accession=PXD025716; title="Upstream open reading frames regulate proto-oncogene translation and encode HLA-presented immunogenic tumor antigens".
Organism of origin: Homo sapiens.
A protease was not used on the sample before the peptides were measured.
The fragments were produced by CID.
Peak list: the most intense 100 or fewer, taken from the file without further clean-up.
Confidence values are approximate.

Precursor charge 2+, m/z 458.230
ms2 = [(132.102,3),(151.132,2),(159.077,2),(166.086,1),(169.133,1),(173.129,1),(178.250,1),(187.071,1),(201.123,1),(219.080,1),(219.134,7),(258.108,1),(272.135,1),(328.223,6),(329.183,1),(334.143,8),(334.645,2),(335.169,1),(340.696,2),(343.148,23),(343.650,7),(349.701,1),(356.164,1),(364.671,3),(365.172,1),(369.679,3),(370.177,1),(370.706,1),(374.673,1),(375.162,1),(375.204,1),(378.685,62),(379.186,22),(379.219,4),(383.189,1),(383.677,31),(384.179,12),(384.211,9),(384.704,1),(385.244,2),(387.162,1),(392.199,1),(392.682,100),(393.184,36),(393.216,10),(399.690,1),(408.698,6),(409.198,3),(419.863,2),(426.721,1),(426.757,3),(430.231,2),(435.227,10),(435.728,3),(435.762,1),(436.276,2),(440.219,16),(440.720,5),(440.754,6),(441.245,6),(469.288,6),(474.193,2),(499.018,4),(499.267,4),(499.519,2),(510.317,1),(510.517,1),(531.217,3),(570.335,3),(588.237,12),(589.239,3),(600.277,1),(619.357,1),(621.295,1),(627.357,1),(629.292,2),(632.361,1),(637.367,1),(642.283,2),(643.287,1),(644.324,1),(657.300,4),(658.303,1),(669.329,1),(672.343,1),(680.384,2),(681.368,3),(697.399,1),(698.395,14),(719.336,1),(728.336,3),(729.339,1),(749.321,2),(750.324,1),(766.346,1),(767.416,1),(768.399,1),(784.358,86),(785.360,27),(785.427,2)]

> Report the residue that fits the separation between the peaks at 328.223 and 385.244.
Difference 57.021, in line with glycine (G) (residue mass 57.021).

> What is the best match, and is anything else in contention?
DRDSGGPVL, very strong, 99%

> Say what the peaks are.
- 132.102: y1
- 272.135: b2
- 328.223: y3
- 334.143: b7-H2O++
- 334.645: b7-H2O++ iso1
- 343.148: b7++
- 343.650: b7++ iso1
- 383.677: b8-H2O++
- 384.179: b8-H2O++ iso1
- 385.244: y4
- 387.162: b3
- 392.199: y8-NH3++
- 392.682: b8++
- 393.184: b8++ iso1
- 474.193: b4
- 531.217: b5
- 588.237: b6
- 589.239: b6 iso1
- 644.324: y7
- 766.346: b8-H2O
- 784.358: b8
- 785.360: b8 iso1
Likely interfering peptide: QRAITGASL, charge 2, m/z 458.76; its peaks: y2 219.134, b4 469.288, b5 570.335, b6 627.357, y7 632.361, b7 698.395, b8 785.427